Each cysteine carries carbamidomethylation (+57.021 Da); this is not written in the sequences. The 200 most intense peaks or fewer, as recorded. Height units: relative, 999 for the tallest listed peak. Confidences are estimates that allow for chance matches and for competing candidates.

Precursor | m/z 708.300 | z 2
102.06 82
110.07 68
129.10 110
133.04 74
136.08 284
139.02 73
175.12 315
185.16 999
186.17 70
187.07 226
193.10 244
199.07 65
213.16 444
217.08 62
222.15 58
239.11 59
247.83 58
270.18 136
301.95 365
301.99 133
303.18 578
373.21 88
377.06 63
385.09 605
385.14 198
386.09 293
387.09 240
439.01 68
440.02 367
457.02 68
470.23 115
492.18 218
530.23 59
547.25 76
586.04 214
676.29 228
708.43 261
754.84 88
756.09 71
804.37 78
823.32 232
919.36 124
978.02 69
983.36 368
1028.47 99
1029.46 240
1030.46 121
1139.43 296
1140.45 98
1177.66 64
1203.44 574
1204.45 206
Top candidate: LVGYCM[+15.9949]EEDQR
ID confidence: 0.99
PTMs: oxidation on M6 | Calculated monoisotopic mass: 1414.5857 Da | Matched intensity: 48% | Backbone bonds with an ion: 8 of 10 | Stretches of unproven order: L1-V2, E8-D9
Peaks accounted for: 185.16 a2, 303.18 y2, 1203.44 y9, 213.16 b2, 983.36 y7, 175.12 y1, 136.08 immonium Y, 823.32 y6, 676.29 y5, 492.18 y7^2, 1204.45 y9 M+1, 270.18 b3, 919.36 y7-64, 102.06 immonium E, 547.25 y4, 133.04 immonium C(cam), 186.17 a2 M+1

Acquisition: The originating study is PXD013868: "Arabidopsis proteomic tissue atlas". Source species: Arabidopsis thaliana. Experimental condition: strain: Columbia-0; genotype: wild type. The proteins were cleaved with trypsin. Which instrument and fragmentation? Q Exactive HF and HCD.